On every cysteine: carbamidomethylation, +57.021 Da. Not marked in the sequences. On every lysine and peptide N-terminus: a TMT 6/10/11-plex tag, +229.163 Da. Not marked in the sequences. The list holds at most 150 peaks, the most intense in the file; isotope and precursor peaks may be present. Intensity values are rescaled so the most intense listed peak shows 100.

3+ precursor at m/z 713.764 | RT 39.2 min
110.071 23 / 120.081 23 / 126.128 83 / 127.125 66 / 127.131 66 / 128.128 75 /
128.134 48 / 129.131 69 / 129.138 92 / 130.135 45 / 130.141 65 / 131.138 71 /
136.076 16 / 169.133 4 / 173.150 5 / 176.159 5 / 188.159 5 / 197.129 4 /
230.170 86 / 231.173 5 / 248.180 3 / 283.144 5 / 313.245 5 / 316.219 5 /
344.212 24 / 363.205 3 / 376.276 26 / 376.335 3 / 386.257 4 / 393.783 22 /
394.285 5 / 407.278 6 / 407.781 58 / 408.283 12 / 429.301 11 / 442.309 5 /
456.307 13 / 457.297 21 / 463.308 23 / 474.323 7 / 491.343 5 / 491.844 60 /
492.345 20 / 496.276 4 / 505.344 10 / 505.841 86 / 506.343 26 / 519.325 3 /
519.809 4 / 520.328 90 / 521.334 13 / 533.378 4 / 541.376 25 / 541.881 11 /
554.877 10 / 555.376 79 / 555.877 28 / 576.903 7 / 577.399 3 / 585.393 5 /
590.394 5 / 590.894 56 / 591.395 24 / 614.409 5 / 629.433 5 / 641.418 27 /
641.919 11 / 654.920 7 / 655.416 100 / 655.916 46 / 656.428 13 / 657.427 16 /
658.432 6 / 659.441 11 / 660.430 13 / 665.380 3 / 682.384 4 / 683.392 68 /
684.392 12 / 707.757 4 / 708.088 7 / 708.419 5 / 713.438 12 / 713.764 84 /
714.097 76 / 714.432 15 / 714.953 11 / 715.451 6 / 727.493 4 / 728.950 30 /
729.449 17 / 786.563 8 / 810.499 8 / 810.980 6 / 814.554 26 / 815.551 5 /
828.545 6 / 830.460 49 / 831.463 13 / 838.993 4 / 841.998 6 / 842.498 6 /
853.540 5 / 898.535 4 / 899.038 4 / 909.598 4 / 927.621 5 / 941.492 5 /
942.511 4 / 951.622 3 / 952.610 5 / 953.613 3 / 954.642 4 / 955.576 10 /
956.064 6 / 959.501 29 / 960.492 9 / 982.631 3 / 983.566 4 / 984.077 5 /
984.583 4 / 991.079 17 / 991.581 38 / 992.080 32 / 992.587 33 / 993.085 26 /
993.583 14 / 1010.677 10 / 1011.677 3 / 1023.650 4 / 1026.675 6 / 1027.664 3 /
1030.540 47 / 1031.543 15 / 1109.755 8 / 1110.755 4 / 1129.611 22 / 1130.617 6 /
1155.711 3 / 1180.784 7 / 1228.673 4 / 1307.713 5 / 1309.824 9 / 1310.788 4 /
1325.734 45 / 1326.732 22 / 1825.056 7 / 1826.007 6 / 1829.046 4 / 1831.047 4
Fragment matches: 376.276 y1 +K | 463.308 y2 +S | 520.328 y3 +G | 683.392 y4 +Y | 830.460 y5 +F | 959.501 y6 +E | 1030.540 y7 +A | 1129.611 y8 +V | 1228.673 y9 +V | 1325.734 y10 +P | 841.998 y11++ +K | 898.535 y12++ +L | 344.212 b1 +N | 457.297 b2 +L | 814.554 b3 +K | 407.781 b3++ | 456.307 b4++ +P | 1010.677 b5 +V | 505.841 b5++ | 555.376 b6++ +V | 1180.784 b7 +A | 590.894 b7++ | 1309.824 b8 +E | 655.416 b8++ | 728.950 b9++ +F | 838.993 b11++ +YG | 665.380 y4-H2O | 941.492 y6-H2O | 1307.713 y10-H2O | 316.219 a1 | 429.301 a2 | 786.563 a3 | 707.757 p-H2O+++ | 708.088 p-NH3+++ | 713.764 p+++ | 169.133 int PV-CO | 197.129 int PV | 496.276 int PVVAE | 120.081 F immonium | 136.076 Y immonium | 230.170 whole tag | 126.128 reporter ion | 127.125 reporter ion | 127.131 reporter ion | 128.128 reporter ion | 128.134 reporter ion | 129.131 reporter ion | 129.138 reporter ion | 130.135 reporter ion | 130.141 reporter ion | 131.138 reporter ion | 231.173 whole tag 13C | 408.283 b3++ 13C | 506.343 b5++ 13C | 521.334 y3 13C | 555.877 b6++ 13C | 591.395 b7++ 13C | 655.916 b8++ 13C | 684.392 y4 13C | 708.419 p-NH3+++ 13C | 714.097 p+++ 13C | 714.432 p+++ 13C2 | 729.449 b9++ 13C | 815.551 b3 13C | 831.463 y5 13C | 842.498 y11++ 13C | 899.038 y12++ 13C | 1011.677 b5 13C | 1031.543 y7 13C | 1130.617 y8 13C | 1326.732 y10 13C
Interpretation: NLKPVVAEFYGSK
Posterior probability: 99%
Lower-ranked matches: none found
Mods: only the fixed ones
Formula: C92[13C]12H166N19[15N]3O25
Explained intensity: 75%
Bond coverage: 12 of 12
Cleavage: one end was not made by the enzyme
Order not fixed by the main ion series: none

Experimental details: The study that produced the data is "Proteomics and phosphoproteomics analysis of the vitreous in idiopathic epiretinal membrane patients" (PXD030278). The specimen is from Homo sapiens. The study characterizes the vitreous proteome and phosphoproteome of patients with idiopathic epiretinal membrane, compared with patients with idiopathic macular hole as controls, to find fibrosis-related biomarkers and therapeutic targets. Samples were TMT-labelled and pooled, with parallel reaction monitoring used for verification. Conditions of this sample: material: vitreous humor. Proteins were digested with trypsin. These are HCD spectra acquired on Orbitrap Exploris 480.